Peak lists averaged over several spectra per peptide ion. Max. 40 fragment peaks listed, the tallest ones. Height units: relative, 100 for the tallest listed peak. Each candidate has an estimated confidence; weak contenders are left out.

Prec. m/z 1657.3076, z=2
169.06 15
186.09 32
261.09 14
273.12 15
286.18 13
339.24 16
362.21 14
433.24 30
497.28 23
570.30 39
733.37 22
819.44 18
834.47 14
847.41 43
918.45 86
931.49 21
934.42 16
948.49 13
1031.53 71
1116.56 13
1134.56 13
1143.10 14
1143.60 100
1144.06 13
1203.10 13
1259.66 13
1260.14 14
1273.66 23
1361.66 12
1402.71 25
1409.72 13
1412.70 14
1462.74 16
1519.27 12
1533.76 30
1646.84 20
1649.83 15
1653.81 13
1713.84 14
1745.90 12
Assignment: M[Oxidation]SYVEGLLSSNQKDVLMEEIIANYHANTK
Confidence: near certain
Modified residues: oxidation on M1
Molecular formula: C143H229N37O49S2
Share of listed intensity explained: 51%
Order not shown by the fragments: M1-L8, S9-D14, E19-I20, N27-K29
Ions assigned:
* 186.09 = int AN
* 261.09 = int ME
* 362.21 = y3
* 433.24 = y4
* 570.30 = y5
* 733.37 = y6
* 847.41 = y7
* 918.45 = y8
* 1031.53 = y9
* 1203.10 = y21^2+
* 1273.66 = y11
* 1402.71 = y12
* 1533.76 = y13
* 1646.84 = y14
* 1745.90 = y15

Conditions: The sample was sourced from Escherichia coli. Which fragmentation method? HCD.